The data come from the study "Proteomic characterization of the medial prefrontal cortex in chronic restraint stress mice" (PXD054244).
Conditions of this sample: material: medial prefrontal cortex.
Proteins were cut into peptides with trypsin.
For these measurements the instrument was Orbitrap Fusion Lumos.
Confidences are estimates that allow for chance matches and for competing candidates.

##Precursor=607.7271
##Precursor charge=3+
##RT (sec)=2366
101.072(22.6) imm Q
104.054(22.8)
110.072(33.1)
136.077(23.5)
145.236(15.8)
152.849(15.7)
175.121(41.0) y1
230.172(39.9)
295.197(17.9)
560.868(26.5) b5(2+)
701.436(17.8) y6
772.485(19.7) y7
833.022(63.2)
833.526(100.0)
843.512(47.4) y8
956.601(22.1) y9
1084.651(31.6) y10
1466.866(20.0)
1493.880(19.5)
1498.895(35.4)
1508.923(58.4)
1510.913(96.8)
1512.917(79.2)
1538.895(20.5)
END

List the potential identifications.
[+304.2071]-K[+304.2071]QLAALTQAIR, probability 99%

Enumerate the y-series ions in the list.
y1, y6, y7, y8, y9 and y10.